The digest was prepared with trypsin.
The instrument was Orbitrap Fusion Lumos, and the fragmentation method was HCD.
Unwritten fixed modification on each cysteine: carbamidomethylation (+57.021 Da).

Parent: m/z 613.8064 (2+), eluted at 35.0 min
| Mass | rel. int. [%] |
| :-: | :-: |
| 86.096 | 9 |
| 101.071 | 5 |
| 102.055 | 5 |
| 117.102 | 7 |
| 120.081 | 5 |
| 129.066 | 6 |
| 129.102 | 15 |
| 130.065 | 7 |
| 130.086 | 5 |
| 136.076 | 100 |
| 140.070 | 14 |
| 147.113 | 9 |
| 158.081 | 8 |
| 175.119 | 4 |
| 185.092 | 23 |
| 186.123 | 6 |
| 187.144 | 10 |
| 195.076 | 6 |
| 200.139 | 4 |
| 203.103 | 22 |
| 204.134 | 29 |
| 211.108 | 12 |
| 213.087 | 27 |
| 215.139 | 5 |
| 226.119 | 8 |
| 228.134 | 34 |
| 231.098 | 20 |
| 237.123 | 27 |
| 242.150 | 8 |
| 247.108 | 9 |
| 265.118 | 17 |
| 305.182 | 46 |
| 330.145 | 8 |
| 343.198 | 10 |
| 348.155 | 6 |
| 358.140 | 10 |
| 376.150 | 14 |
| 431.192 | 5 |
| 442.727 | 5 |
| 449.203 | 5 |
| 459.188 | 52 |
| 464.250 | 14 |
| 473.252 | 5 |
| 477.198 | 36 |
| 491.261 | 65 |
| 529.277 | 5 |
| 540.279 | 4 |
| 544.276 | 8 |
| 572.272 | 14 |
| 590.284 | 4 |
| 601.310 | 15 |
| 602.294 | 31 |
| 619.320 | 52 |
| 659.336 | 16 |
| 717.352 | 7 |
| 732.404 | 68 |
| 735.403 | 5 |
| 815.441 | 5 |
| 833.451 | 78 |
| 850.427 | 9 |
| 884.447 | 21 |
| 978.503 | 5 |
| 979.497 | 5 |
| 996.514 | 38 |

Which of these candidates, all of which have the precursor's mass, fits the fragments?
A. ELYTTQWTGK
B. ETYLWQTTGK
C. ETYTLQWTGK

ETYTLQWTGK, labeled C.

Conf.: firm, 99%
Peak assignments:
86.096	immonium L/I
101.071	immonium Q
102.055	a1
129.102	y1-18
130.086	y1-17
136.076	immonium Y
147.113	y1
186.123	y2-18
187.144	internal-TL-28
203.103	a2
204.134	y2
213.087	b2-18
215.139	internal-TL
231.098	b2
237.123	internal-TY-28
242.150	internal-LQ
247.108	internal-TY-18
265.118	internal-TY
305.182	y3
343.198	internal-TLQ
376.150	b3-18
473.252	y4-18
477.198	b4-18
491.261	y4
529.277	internal-TLQW
540.279	y9-18^2+
590.284	b5-18
601.310	y5-18
602.294	y5-17
619.320	y5
732.404	y6
815.441	y7-18
833.451	y7
978.503	y8-18
979.497	y8-17
996.514	y8